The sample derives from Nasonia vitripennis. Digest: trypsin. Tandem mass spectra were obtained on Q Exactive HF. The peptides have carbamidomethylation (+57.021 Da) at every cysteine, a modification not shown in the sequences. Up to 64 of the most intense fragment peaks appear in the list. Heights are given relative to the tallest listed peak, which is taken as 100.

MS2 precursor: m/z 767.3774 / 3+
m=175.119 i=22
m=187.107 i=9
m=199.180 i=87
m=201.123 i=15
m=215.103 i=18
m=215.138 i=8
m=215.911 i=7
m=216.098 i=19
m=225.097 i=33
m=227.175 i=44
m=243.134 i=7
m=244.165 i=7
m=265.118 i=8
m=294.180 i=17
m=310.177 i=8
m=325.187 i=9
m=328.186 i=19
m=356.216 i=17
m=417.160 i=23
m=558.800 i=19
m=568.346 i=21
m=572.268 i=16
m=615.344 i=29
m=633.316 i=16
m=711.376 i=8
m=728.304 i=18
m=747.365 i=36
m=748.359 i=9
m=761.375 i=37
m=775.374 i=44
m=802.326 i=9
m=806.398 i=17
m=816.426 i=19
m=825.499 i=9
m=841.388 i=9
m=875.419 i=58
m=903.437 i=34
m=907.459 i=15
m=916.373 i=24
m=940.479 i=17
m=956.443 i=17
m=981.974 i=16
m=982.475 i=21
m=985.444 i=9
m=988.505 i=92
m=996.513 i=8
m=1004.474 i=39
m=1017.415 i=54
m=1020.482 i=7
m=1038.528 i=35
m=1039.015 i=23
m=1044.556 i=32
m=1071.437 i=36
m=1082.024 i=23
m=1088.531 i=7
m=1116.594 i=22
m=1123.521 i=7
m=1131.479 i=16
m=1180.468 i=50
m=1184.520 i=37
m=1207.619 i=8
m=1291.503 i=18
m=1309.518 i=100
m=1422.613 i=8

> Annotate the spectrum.
- 988.505: y8
- 875.419: y7
- 761.375: parent-H2O+++
- 1184.520: b10
- 1071.437: b9
- 747.365: y6
- 1038.528: y17++
- 225.097: b2
- 615.344: y10++
- 1082.024: y18++
- 175.119: y1
- 1116.594: y9
- 982.475: y16++ isotope
- 558.800: y9++
- 728.304: b6
- 981.974: y16++
- 633.316: y5
- 841.388: b7

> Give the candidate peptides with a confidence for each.
HSLCTEIDDLKLQNSELER, probability 99%
Likely also present: IIEYTNDDYDFK [z=2] - b2 227.175, y2 294.180, b3 356.216, y4 572.268, y6 802.326, y8 1017.415, y9 1180.468, y10 1309.518